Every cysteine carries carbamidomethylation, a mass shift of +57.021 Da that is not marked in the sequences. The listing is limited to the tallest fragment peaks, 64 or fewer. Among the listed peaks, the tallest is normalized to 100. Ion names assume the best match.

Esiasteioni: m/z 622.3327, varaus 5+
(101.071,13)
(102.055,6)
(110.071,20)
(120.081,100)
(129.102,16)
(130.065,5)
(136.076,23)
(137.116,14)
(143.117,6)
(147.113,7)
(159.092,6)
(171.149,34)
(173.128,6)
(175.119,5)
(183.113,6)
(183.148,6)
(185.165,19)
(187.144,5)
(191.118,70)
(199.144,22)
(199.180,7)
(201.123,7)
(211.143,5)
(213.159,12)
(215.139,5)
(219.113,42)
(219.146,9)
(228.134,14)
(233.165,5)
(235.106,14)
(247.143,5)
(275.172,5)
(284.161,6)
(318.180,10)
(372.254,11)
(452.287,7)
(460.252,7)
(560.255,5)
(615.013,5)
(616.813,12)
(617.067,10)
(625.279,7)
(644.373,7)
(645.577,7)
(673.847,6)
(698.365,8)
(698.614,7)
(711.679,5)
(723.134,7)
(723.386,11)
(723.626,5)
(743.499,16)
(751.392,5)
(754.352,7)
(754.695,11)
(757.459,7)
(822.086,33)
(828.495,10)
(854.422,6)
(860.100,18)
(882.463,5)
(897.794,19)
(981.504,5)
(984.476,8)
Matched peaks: 147.11: y(1); 882.46: y(7); 751.39: y(18)+++; 822.09: y(20)+++; 860.10: y(21)+++; 897.79: y(22)+++; 219.11: b(2); 318.18: b(3); 644.37: b(6); 129.10: y(1)-H2O; 984.48: b(17)-NH3++; 191.12: a(2); 171.15: internal-VV-CO; 185.17: internal-VL-CO; 199.14: internal-VV; 213.16: internal-VL; 219.15: internal-FV-CO; 228.13: internal-LN; 247.14: internal-FV; 101.07: imm Q; 102.06: imm E; 110.07: imm H; 120.08: imm F; 136.08: imm Y
Call: AFVVLNPDYKSHDQEQLIKEIQEHVK
Reliability: 90%
Mods: none | Precursor mass error: +5.9 ppm | Matched intensity: 64% | Bonds covered: 8 of 25 | Taxon: Homo sapiens | Neutral mass: 3106.627 Da | Order not shown by the fragments: A1-F2, P7-D8, Y9-K19, E20-V25

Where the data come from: The biological source of the sample is Homo sapiens. Sample conditions: material: prostate tissue (FFPE radical prostatectomy); extract: whole cell protein extract, SAX fractionated; method: Super-SILAC spike-in reference, Q Exactive. The proteins underwent trypsin digestion. Fragmentation technique: HCD.